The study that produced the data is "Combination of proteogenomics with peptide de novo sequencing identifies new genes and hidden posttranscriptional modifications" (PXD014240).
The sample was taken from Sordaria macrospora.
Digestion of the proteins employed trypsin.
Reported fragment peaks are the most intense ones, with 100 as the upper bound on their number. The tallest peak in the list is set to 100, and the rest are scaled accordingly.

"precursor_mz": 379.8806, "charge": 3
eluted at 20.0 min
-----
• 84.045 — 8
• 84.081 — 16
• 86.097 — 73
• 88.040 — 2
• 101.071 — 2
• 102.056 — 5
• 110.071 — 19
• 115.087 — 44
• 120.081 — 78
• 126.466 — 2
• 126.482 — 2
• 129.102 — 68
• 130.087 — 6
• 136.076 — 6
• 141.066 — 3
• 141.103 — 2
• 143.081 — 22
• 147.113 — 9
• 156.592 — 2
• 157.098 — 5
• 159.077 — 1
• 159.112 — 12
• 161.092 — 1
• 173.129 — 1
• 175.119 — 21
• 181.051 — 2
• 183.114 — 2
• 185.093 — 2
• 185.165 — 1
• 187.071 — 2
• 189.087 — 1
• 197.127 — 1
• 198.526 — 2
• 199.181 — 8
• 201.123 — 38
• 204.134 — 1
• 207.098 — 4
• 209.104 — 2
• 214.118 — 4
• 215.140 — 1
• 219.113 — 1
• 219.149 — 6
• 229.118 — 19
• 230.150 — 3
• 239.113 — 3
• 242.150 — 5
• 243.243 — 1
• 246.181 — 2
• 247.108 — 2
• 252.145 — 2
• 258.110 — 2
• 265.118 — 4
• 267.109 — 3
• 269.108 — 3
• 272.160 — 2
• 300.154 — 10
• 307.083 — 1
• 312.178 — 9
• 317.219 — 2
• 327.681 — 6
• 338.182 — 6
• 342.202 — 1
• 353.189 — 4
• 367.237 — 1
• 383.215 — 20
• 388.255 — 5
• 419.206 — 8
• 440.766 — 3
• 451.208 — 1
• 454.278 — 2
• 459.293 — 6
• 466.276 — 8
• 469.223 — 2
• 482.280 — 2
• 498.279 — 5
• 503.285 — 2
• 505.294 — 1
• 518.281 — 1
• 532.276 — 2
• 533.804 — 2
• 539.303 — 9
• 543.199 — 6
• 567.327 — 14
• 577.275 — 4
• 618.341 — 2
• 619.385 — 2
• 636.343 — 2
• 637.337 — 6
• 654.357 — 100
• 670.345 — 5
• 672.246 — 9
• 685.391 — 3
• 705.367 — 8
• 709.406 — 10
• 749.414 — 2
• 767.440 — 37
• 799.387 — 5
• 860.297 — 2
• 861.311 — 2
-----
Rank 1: AADLISTKYR
Match probability: 0.99
Calculated mass: 1136.6190 Da | Precursor error: +0.9 ppm | Cleavages seen: 8 of 9 | Source protein: Multifunctional fusion protein (SMACR_02805, A0A8S9A1V2) | Neutral mass: 1136.620 Da
Labelled peaks:
175.12  y1
338.18  y2
466.28  y3
567.33  y4
654.36  y5
327.68  y5^2+
767.44  y6
440.77  y7^2+
498.28  y8^2+
143.08  b2
258.11  b3
636.34  y5-H2O
115.09  a2
159.08  int(AD-CO)
161.09  int(ST-CO)
173.13  int(IS-CO)
183.11  int(IS-H2O)
187.07  int(AD)
189.09  int(ST)
201.12  int(IS)
229.12  int(DL)
230.15  int(TK)
300.15  int(ADL)
342.20  int(DLI)
84.08  Imm-K-NH3
86.10  Imm-L/I
88.04  Imm-D
136.08  Imm-Y